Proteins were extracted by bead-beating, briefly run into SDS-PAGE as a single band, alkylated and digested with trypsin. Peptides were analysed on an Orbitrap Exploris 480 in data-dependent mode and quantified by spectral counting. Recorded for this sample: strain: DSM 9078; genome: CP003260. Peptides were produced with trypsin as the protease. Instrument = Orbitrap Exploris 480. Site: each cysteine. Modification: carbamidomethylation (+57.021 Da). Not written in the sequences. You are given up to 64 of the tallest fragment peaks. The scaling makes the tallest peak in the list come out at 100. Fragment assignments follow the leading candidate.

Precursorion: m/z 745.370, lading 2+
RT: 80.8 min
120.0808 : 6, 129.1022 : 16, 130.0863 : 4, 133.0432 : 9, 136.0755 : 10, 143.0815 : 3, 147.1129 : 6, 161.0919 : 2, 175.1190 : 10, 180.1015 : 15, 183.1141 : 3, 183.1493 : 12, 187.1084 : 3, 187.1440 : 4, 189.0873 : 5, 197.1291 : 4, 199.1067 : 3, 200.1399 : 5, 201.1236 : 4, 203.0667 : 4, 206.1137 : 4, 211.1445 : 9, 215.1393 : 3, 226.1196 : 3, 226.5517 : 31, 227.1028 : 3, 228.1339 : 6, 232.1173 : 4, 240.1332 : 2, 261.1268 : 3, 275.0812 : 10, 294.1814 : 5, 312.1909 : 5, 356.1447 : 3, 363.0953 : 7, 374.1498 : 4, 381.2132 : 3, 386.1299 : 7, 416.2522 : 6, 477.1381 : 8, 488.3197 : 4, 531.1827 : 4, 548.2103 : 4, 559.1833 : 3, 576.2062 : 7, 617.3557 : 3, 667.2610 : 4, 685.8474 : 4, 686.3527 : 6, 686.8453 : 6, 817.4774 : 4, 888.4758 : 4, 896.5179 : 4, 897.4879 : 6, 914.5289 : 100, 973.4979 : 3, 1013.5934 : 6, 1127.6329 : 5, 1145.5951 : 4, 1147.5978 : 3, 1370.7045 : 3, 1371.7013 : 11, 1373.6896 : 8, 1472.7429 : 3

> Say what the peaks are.
y1 (175.1190); y4 (488.3197); y5 (617.3557); y7 (817.4774); y8 (914.5289); y9 (1013.5934); y10 (1127.6329); b2 (203.0667); b3 (363.0953); b4 (477.1381); b5 (576.2062); y8-H2O (896.5179); y8-NH3 (897.4879); b5-NH3 (559.1833); a5 (548.2103); int CNV (374.1498); C(cam) immonium (133.0432)

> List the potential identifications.
1. SDCNVPSLESLIR	confident